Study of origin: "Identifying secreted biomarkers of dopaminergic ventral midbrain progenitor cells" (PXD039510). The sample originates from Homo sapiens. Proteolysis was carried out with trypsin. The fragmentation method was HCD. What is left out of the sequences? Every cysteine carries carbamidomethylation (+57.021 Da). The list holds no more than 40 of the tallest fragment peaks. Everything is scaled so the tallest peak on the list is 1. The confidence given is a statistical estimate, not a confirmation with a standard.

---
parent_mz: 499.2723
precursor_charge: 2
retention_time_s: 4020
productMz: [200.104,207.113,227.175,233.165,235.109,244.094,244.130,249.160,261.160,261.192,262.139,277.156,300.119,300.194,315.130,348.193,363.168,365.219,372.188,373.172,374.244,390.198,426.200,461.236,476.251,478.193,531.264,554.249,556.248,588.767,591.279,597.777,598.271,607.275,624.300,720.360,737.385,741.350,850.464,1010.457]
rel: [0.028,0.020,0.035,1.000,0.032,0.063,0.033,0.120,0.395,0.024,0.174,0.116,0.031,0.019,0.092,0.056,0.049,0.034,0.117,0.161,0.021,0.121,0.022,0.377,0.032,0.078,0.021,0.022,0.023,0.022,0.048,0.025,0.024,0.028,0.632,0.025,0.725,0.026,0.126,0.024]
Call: FLIYAQDK (99%)
Elemental formula: C48H72N10O13
Monoisotopic mass: 996.5280 Da
Precursor mass error: +2.0 ppm
Explained intensity: 93%
Bond coverage: 6 of 7
Observed mass: 996.530 Da
Marked peaks: 200.104 = internal AQ | 207.113 = internal YA-CO | 227.175 = internal LI | 233.165 = a2 | 235.109 = internal YA | 244.094 = internal QD | 244.130 = y2-H2O | 249.160 = internal IY-CO | 261.160 = b2 | 262.139 = y2 | 277.156 = internal IY | 315.130 = internal AQD | 348.193 = internal IYA | 363.168 = internal YAQ | 372.188 = y3-H2O | 373.172 = y3-NH3 | 374.244 = b3 | 390.198 = y3 | 461.236 = y4 | 476.251 = internal IYAQ | 478.193 = internal YAQD | 607.275 = y5-NH3 | 624.300 = y5 | 720.360 = y6-NH3 | 737.385 = y6 | 850.464 = y7